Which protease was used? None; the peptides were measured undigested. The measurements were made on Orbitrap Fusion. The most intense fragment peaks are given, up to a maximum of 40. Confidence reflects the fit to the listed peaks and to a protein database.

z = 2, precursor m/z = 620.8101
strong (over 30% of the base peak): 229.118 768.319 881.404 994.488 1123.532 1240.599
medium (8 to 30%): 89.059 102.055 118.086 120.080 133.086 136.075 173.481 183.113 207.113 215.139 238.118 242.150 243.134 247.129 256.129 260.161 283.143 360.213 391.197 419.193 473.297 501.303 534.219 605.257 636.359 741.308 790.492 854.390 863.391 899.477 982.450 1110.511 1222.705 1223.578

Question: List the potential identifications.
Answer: FSDPSAYILEV
Confidence: 0.99

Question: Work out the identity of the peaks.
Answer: {"118.086": "y1", "247.129": "y2", "360.213": "y3", "473.297": "y4", "636.359": "y5", "534.219": "b5", "605.257": "b6", "768.319": "b7", "881.404": "b8", "994.488": "b9", "1123.532": "b10", "229.118": "y2-H2O", "863.391": "b8-H2O", "207.113": "a2", "215.139": "int. LE-CO", "238.118": "int. PSA-H2O", "243.134": "int. LE", "256.129": "int. PSA", "419.193": "int. PSAY", "102.055": "E immonium", "120.080": "F immonium", "136.075": "Y immonium"}

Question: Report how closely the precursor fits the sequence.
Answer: The calculated m/z equals 620.8084; accordingly, the error equals +2.7 ppm.

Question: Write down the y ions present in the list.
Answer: y1, y2, y3, y4 and y5.

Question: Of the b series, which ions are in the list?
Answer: b5, b6, b7, b8, b9 and b10.